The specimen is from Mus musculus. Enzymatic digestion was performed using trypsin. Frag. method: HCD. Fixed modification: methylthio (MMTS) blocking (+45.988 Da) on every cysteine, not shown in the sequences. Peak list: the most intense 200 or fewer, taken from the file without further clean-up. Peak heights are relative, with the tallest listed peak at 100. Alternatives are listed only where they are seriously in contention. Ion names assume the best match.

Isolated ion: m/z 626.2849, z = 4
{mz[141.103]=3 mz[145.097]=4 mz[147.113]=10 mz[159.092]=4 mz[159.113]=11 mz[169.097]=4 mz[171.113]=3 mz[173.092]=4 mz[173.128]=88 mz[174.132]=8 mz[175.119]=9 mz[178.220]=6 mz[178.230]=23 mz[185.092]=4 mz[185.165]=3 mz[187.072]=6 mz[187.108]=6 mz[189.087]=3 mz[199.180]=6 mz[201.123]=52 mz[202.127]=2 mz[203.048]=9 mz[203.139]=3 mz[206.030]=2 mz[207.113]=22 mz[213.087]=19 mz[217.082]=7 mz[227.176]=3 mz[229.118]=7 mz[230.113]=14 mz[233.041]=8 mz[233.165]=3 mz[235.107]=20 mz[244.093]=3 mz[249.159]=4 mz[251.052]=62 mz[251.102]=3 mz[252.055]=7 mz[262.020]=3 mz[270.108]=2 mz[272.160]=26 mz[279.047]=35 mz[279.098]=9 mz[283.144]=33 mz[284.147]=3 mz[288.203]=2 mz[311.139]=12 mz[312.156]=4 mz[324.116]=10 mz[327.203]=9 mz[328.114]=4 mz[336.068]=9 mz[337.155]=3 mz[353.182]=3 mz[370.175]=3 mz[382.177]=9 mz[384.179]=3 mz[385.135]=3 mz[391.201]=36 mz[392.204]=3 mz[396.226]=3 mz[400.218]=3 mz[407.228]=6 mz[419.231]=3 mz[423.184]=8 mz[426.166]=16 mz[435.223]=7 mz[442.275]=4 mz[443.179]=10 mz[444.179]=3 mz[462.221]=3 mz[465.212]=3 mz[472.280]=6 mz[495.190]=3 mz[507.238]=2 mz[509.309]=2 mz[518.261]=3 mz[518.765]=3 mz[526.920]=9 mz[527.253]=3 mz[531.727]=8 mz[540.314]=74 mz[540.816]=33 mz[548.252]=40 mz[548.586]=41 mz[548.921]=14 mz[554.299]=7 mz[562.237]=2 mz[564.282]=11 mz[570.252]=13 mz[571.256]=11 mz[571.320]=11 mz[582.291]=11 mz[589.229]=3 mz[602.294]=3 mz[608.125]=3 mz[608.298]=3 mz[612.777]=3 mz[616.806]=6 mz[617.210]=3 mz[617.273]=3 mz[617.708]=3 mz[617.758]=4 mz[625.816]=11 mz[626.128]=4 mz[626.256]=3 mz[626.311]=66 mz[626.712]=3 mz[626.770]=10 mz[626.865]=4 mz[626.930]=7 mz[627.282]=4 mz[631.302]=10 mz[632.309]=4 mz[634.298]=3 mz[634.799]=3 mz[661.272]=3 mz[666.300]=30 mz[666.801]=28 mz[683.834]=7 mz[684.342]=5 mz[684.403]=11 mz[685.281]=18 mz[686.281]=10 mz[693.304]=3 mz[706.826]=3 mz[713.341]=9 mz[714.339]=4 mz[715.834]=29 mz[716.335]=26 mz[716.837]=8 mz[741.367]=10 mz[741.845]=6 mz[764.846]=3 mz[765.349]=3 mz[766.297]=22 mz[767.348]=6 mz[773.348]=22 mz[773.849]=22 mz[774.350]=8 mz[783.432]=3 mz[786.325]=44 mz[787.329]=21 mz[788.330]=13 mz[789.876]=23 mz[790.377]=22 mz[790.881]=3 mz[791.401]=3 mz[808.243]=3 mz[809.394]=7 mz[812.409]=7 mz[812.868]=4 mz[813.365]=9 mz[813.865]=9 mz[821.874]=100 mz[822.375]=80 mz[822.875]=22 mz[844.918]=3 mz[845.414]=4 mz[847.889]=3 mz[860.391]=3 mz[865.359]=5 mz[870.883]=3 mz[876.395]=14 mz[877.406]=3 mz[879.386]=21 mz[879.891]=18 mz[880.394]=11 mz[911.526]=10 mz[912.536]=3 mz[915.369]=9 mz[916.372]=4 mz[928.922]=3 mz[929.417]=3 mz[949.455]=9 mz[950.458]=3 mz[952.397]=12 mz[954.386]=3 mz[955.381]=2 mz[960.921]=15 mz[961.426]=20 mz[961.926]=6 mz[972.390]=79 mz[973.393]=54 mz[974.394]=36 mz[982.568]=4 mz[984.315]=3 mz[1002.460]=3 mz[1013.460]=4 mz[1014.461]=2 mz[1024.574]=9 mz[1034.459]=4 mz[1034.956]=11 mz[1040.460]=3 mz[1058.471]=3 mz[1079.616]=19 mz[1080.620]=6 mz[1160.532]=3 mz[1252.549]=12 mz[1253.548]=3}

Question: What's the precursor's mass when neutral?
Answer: Neutral mass = 4 × (m/z − 1.00728) = 2501.110 Da.

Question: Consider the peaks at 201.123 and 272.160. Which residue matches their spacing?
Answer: Observed 71.037, residue mass 71.037, matched to alanine (A).

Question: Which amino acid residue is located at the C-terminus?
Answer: K, that is, lysine.

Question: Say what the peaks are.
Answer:
147.11	y1 +K
391.20	y3 +PM[Oxidation]
713.34	y7
876.40	y8 +Y
1013.46	y9 +H
507.24	y9^2+
1160.53	y10 +F
666.30	y12^2+ +GN
715.83	y13^2+ +V
773.35	y14^2+ +D
821.87	y15^2+ +P
548.25	y15^3+
879.39	y16^2+ +D
960.92	y17^2+ +Y
1034.46	y18^2+ +F
201.12	b2 +TV
272.16	b3 +A
435.22	b4 +Y
582.29	b5 +F
327.20	y3-CH4SO
812.41	y8-CH4SO
634.30	y12-CH4SO^2+
683.83	y13-CH4SO^2+
789.88	y15-CH4SO^2+
812.87	y15-H2O^2+
813.37	y15-NH3^2+
928.92	y17-CH4SO^2+
952.40	y17-NH3^2+
1002.46	y18-CH4SO^2+
564.28	b5-H2O
173.13	a2
407.23	a4
554.30	a5
312.16	internal PDV
328.11	internal DPD
382.18	internal AYF
426.17	internal FYD
562.24	internal NFHY
589.23	internal YFYD
174.13	a2 isotope
202.13	b2 isotope
392.20	y3 isotope
548.59	y15^3+ isotope
548.92	y15^3+ 2nd isotope
634.80	y12-CH4SO^2+ isotope
666.80	y12^2+ isotope
684.34	y13-CH4SO^2+ isotope
714.34	y7 isotope
716.34	y13^2+ isotope
716.84	y13^2+ 2nd isotope
773.85	y14^2+ isotope
774.35	y14^2+ 2nd isotope
790.38	y15-CH4SO^2+ isotope
790.88	y15-CH4SO^2+ 2nd isotope
813.87	y15-NH3^2+ isotope
822.38	y15^2+ isotope
822.88	y15^2+ 2nd isotope
877.41	y8 isotope
879.89	y16^2+ isotope
880.39	y16^2+ 2nd isotope
929.42	y17-CH4SO^2+ isotope
961.43	y17^2+ isotope
961.93	y17^2+ 2nd isotope
1014.46	y9 isotope

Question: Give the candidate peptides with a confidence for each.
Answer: TVAYFYDPDVGNFHYGAGHPM[Oxidation]K (confidence 0.95)

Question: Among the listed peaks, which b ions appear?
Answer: b2, b3, b4 and b5.

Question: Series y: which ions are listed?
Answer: y1, y3, y7, y8, y9, y10, y12, y13, y14, y15, y16, y17 and y18.

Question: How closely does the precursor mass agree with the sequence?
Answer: We calculate m/z 626.2850, so the error is -0.2 ppm.